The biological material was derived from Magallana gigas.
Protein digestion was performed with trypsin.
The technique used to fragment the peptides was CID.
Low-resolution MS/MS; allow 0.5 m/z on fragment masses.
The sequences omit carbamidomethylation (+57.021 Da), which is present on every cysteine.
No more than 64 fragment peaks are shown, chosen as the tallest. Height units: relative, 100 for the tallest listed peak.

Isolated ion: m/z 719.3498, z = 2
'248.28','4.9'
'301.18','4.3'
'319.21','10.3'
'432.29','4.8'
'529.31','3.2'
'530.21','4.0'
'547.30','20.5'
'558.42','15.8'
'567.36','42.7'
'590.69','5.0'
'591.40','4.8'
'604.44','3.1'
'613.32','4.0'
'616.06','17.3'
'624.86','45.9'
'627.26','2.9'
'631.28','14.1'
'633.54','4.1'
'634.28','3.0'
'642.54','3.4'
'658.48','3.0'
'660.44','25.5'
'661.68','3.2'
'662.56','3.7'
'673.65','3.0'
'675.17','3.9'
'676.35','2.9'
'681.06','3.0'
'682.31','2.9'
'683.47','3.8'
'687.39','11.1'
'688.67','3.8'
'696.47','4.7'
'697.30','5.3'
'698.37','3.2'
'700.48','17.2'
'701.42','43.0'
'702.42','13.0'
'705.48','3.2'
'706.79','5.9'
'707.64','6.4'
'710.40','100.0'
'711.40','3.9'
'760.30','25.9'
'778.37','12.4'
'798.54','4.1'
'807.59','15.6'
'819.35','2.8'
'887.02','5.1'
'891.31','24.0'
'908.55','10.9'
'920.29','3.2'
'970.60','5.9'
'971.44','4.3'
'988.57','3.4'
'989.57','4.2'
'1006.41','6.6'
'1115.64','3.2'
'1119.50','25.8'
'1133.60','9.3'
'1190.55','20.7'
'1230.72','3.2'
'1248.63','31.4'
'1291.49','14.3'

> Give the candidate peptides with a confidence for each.
(ac)-M(ox)DPQTFLDIATK
Estimated confidence: 99%
Lower-ranked matches: -

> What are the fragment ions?
248.28 [y2] | 301.18 [y3-H2O] | 319.21 [y3] | 432.29 [y4] | 529.31 [y5-H2O] | 530.21 [b4] | 547.30 [y5] | 558.42 [y10-H2O²⁺] | 567.36 [y10²⁺] | 613.32 [b5-H2O] | 616.06 [y11-H2O²⁺] | 624.86 [y11²⁺] | 631.28 [b5] | 660.44 [y6] | 710.40 [precursor-H2O²⁺] | 760.30 [b6-H2O] | 778.37 [b6] | 807.59 [y7] | 891.31 [b7] | 908.55 [y8] | 1006.41 [b8] | 1115.64 [y10-H2O] | 1119.50 [b9] | 1133.60 [y10] | 1190.55 [b10] | 1230.72 [y11-H2O] | 1248.63 [y11] | 1291.49 [b11]

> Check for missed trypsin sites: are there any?
Zero.

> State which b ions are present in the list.
b4, b5, b6, b7, b8, b9, b10 and b11.